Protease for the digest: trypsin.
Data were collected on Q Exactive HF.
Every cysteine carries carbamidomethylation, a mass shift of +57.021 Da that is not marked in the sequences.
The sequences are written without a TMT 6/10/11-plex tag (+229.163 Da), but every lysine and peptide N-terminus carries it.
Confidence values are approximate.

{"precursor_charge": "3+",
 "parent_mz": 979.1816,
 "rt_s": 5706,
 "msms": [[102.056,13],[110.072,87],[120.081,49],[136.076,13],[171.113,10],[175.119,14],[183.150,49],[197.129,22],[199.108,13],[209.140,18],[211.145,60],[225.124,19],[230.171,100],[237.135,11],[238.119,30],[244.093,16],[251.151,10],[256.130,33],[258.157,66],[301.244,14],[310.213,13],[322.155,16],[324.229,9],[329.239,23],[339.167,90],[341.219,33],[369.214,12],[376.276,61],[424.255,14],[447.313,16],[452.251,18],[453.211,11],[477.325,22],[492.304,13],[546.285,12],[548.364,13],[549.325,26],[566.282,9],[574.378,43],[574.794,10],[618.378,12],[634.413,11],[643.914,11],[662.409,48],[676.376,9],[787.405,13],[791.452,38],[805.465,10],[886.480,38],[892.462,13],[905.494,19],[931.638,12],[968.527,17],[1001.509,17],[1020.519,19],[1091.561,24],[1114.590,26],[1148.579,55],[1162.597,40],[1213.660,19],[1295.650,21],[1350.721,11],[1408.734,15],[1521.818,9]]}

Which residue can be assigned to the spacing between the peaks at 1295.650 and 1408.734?
Measured gap 113.084 versus residue mass 113.084: a match to leucine or isoleucine (L/I).

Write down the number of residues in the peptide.
Its length is 23 residues.

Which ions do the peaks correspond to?
175.119 y1+; 322.155 y2+; 329.239 b1+; 492.304 b2+; 549.325 b3+; 662.409 b4+; 791.452 b5+; 905.494 b6+; 1148.579 b8+; 1295.650 b9+; 1408.734 b10+; 1521.818 b11+; 258.157 y2-CH4SO+; 886.480 y8-CH4SO+; 1001.509 y9-CH4SO+; 1114.590 y10-CH4SO+; 1213.660 y11-CH4SO+; 1350.721 y12-CH4SO+; 301.244 a1+; 634.413 a4+; 102.056 imm. E; 110.072 imm. H; 120.081 imm. F; 136.076 imm. Y; 230.171 tag ion

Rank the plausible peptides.
VYGIENQDFLLHVLDVGFLPDM(ox)R (99%)

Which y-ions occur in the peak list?
y1 and y2.

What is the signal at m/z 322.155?
m/z 322.155 is identified as y2+, representing the last 2 residues (MR), charge 1+.